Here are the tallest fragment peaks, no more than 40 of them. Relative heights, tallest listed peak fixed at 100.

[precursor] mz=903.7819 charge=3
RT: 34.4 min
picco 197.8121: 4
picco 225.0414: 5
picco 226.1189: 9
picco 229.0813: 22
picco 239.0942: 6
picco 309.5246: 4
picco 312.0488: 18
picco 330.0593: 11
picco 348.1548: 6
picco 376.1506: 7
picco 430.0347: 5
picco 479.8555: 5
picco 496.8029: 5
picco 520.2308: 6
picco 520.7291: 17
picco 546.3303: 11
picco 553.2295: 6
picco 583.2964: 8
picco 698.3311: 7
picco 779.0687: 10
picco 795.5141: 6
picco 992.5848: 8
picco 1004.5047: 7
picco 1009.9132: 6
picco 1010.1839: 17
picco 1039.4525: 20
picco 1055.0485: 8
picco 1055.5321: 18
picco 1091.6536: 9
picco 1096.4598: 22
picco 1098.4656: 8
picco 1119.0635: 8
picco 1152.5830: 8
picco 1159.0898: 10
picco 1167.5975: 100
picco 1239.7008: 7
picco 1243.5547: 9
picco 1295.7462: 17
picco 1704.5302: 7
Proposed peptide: [Formyl]-EAFPGATIVRPSIVFGPEDDFFNR
ID confidence: possible, 40%
Competing matches: none
Annotation: internal PGA at 226.1189; b2 at 229.0813; a3 at 348.1548; b3 at 376.1506; y8++ at 520.2308; y4 at 583.2964; y5 at 698.3311; y17++ at 1004.5047; y8 at 1039.4525; y18++ at 1055.0485; y9 at 1096.4598; y20++ at 1119.0635; y21-NH3++ at 1159.0898; b11 at 1167.5975; y10 at 1243.5547

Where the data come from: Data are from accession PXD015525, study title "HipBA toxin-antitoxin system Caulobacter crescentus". Derived from Caulobacter vibrioides NA1000. Proteolysis: trypsin. Recorded with HCD fragmentation (instrument: Q Exactive).